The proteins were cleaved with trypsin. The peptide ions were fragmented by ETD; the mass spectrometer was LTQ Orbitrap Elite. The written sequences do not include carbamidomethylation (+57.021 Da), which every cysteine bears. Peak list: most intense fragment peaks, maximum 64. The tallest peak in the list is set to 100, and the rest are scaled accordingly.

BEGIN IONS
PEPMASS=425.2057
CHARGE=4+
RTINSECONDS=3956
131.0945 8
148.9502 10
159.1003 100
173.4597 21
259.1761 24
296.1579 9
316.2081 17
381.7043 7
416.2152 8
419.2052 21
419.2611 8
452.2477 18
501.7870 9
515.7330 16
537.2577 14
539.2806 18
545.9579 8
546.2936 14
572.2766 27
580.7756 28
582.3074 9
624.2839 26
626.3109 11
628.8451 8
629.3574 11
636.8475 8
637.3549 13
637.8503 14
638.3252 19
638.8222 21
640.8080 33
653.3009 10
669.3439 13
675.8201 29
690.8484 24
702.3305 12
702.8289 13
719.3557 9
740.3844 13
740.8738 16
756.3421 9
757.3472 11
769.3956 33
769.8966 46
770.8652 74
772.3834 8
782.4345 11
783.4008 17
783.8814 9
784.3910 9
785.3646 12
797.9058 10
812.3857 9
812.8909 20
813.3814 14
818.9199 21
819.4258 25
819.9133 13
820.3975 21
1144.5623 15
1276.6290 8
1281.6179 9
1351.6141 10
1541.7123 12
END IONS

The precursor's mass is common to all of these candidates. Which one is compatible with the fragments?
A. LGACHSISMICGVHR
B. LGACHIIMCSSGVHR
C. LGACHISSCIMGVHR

Choose B, LGACHIIMCSSGVHR. The number of matched c and z ions is 11 for A, 18 for B and 13 for C.

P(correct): 98%
Annotation:
* 159.1003 = z1
* 259.1761 = c3
* 296.1579 = z2
* 419.2052 = c4
* 452.2477 = z4
* 515.7330 = z9^2
* 537.2577 = c9^2
* 539.2806 = z5
* 572.2766 = z10^2
* 580.7756 = c10^2
* 624.2839 = c11^2
* 626.3109 = z6
* 640.8080 = z11^2
* 669.3439 = c6
* 702.3305 = c13^2
* 702.8289 = c13^2+i
* 756.3421 = z13^2
* 770.8652 = c14^2
* 782.4345 = c7
* 1144.5623 = z10+H
* 1281.6179 = z11+H